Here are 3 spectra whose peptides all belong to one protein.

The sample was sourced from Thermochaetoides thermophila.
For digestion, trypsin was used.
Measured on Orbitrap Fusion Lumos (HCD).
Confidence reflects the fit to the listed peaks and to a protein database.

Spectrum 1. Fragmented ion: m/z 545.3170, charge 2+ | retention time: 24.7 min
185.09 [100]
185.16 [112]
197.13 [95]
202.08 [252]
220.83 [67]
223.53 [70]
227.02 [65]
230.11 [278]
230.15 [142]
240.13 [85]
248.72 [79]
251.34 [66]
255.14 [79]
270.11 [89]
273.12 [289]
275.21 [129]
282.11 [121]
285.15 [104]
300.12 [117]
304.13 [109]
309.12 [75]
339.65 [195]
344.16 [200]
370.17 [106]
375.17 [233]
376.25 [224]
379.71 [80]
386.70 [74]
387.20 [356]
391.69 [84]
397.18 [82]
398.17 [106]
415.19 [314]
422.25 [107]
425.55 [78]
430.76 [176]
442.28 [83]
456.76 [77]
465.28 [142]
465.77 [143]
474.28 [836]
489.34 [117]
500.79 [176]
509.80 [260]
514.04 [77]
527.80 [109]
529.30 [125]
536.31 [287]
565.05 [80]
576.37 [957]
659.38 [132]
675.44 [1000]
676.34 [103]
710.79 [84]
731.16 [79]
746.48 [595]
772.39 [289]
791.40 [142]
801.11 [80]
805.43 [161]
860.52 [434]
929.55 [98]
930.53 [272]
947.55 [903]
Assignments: y2 +KK at 275.21; y3 +T at 376.25; y4 +I at 489.34; y5 +S at 576.37; y6 +V at 675.44; y7 +A at 746.48; y8 +N at 860.52; y8(2+) at 430.76; y9 +S at 947.55; y9(2+) at 474.28; y10(2+) +A at 509.80; b3 +AAS at 230.11; b4 +N at 344.16; b5 +A at 415.19; y8-17(2+) at 422.25; y9-17 at 930.53; y9-18(2+) at 465.28; y9-17(2+) at 465.77; y10-18(2+) at 500.79; b5-18 at 397.18; b5-17 at 398.17; parent-18(2+) at 536.31; internal-SN at 202.08; internal-TK at 230.15; internal-ASN at 273.12; internal-NAV at 285.15
Putative IDs:
#1 AASNAVSITKK, very strong

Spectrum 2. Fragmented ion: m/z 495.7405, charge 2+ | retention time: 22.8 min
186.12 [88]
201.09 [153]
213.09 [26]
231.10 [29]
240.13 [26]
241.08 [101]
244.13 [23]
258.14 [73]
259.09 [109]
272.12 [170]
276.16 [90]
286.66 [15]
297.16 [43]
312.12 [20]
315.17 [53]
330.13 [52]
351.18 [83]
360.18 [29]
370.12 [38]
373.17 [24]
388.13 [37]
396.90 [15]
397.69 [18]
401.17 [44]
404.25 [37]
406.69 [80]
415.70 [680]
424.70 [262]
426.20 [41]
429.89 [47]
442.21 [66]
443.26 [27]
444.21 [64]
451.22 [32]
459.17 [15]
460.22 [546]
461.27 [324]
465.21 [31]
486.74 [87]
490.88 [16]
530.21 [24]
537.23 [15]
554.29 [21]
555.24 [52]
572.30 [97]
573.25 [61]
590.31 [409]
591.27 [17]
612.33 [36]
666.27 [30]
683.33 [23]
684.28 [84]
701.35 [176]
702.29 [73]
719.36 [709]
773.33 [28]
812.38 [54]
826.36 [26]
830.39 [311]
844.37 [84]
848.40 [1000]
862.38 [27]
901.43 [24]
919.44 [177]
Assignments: y2 +EK at 276.16; y3 +K at 404.25; y4 +G at 461.27; y5 +E at 590.31; y6 +E at 719.36; y6(2+) at 360.18; y7 +E at 848.40; y7(2+) at 424.70; y8 +A at 919.44; y8(2+) at 460.22; b3 +AAE at 272.12; b4 +E at 401.17; b5 +E at 530.21; b8 +GKE at 844.37; y2-18 at 258.14; y4-18 at 443.26; y5-18 at 572.30; y5-18(2+) at 286.66; y6-18 at 701.35; y6-18(2+) at 351.18; y7-18 at 830.39; y7-18(2+) at 415.70; y8-18 at 901.43; y8-18(2+) at 451.22; b8-18 at 826.36; a3 at 244.13; a4 at 373.17; parent-18(2+) at 486.74; internal-GK at 186.12; internal-AE at 201.09; internal-EE-28 at 231.10; internal-EE-18 at 241.08; internal-EE at 259.09; internal-EGK-18 at 297.16; internal-AEE-18 at 312.12; internal-EGK at 315.17; internal-AEE at 330.13; internal-EEE-18 at 370.12; internal-EEE at 388.13; internal-EEGK at 444.21; internal-AEEE at 459.17
Putative IDs:
#1 AAEEEGKEK, very strong

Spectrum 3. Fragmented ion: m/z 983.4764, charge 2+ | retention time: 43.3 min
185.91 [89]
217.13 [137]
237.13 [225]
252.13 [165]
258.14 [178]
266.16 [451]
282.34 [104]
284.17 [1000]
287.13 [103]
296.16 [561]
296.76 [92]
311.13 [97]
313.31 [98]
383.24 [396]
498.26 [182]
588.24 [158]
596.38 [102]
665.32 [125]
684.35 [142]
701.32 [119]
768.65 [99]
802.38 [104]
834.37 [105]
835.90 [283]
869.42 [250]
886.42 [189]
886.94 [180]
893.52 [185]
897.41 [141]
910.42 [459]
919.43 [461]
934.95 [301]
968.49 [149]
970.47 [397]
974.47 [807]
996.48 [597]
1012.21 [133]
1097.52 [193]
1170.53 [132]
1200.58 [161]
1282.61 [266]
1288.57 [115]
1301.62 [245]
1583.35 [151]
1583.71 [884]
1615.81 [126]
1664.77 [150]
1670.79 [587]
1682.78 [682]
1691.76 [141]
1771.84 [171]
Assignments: y2 +HK at 284.17; y3 +V at 383.24; y4 +D at 498.26; y5 +W at 684.35; y7 +GQ at 869.42; y8 +T at 970.47; y10 +MV at 1200.58; y11 +T at 1301.62; y15 at 1670.79; y15(2+) at 835.90; y16 +T at 1771.84; y16(2+) at 886.42; y17(2+) +P at 934.95; b3 +PPT at 296.16; b7 at 665.32; b9 +TM at 897.41; b10 +V at 996.48; b11 +T at 1097.52; b13 +GQ at 1282.61; b15 +WD at 1583.71; b16 +V at 1682.78; b17(2+) +H at 910.42; y2-18 at 266.16; b16-18 at 1664.77; parent-18(2+) at 974.47; internal-VH at 237.13; internal-VTG at 258.14; internal-GQT at 287.13
Putative IDs:
#1 PPTPSGQTMVTGQWDVHK, very strong

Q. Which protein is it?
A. NADH-ubiquinone oxidoreductase-like protein (CTHT_0063510, G0SEF0, Chaetomium thermophilum).

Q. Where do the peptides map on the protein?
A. AASNAVSITKK (9-19), AAEEEGKEK (127-135), PPTPSGQTMVTGQWDVHK (160-177).

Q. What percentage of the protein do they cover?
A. 38 of 189 residues (20%).